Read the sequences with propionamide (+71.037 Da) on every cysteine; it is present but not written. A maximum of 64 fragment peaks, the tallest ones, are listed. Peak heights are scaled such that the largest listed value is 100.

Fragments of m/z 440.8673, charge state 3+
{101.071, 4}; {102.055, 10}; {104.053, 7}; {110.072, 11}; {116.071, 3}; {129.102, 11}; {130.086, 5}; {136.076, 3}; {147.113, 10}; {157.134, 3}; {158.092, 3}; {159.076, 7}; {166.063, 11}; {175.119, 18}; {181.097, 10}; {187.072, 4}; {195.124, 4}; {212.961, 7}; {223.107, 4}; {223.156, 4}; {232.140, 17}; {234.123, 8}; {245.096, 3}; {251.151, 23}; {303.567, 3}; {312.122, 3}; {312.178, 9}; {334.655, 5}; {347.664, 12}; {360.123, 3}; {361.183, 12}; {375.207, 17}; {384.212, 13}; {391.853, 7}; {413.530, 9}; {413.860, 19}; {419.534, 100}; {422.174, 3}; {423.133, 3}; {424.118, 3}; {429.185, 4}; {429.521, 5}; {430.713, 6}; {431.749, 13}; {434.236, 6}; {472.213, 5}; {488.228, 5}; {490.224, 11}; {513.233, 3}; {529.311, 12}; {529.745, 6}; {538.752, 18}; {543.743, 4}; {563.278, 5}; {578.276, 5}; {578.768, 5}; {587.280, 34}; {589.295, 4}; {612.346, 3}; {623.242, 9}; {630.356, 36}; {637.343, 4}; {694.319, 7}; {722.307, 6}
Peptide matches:
#1 M(ox)PTDRDVEEGR (prob. 99%)
Modifications: oxidation on M1
Formula: C51H85N17O22S
Share of listed intensity explained: 46%
Bond coverage: 9 of 10
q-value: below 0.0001
Protein match: Solute carrier family 13 member 2 (SLC13A2, A0AAA9TIC9)
Protein positions: 162-172
What each peak is:
y1	175.12
y2	232.14
y3	361.18
y3++	181.10
y4	490.22
y5	589.30
y7++	430.71
y8++	488.23
y9++	538.75
y10++	587.28
y10+++	391.85
b2	245.10
y1-NH3	158.09
y4-H2O	472.21
y9-H2O++	529.75
y10-H2O++	578.28
y10-NH3++	578.77
p-CH4SO+++	419.53
imm E	102.06
imm M	104.05

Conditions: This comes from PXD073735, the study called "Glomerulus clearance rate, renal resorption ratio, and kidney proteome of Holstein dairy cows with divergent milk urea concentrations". Derived from Bos taurus. The sample: strain: German Holstein; material: kidney cortex and medulla; medium: total mixed ration, 15% crude protein. Proteolysis was carried out with trypsin. The mass spectrometer was Q Exactive HF.